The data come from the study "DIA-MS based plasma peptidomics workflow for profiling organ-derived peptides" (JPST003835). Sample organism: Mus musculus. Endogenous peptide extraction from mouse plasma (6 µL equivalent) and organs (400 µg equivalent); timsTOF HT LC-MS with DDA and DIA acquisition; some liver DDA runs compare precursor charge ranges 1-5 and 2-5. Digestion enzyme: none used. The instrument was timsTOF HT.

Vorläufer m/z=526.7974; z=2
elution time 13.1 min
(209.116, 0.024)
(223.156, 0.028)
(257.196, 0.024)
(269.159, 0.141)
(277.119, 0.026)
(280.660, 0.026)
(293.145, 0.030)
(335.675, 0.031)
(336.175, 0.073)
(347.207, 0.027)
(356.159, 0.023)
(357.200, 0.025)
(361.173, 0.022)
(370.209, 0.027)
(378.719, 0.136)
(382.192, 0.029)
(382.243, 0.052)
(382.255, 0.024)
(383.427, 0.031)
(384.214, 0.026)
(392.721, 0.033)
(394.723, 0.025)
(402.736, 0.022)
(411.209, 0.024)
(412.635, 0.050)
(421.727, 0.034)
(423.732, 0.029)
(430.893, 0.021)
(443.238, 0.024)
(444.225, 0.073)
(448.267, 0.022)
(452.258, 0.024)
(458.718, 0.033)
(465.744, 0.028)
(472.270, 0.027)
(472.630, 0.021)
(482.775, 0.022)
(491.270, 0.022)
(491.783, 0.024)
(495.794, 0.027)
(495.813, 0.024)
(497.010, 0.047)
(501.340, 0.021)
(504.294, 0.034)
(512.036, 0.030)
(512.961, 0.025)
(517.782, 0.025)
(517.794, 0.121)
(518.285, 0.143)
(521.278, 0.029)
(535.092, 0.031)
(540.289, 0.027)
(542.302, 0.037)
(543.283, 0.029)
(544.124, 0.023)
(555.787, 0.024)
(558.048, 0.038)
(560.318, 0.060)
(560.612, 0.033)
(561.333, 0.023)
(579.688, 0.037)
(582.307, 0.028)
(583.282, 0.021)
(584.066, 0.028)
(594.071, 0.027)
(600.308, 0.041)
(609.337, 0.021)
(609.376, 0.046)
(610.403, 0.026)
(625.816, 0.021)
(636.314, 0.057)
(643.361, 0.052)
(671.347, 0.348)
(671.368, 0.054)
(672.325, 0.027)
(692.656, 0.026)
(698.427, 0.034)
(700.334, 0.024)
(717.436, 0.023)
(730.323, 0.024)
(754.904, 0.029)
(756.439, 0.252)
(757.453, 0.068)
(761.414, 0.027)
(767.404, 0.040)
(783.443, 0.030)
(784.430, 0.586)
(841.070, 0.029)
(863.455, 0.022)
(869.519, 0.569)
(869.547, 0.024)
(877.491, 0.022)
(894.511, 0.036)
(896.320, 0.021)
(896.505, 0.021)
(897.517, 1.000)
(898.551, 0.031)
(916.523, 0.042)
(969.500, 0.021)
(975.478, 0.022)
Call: ASERVQLLH
Certainty: confident
Modified residues: none
Formula: C45H77N15O14
Calculated monoisotopic mass: 1051.5774 Da
Matched intensity: 55%
Bonds covered: 7 of 8
Explained peaks:
- 269.159: y2
- 382.243: y3
- 609.376: y5
- 894.511: y7
- 491.270: y8 2+
- 444.225: b4
- 543.283: b5
- 671.347: b6
- 336.175: b6 2+
- 784.430: b7
- 392.721: b7 2+
- 897.517: b8
- 877.491: y7-NH3
- 767.404: b7-NH3
- 869.519: a8
- 517.794: precursor-H2O 2+
- 518.285: precursor-NH3 2+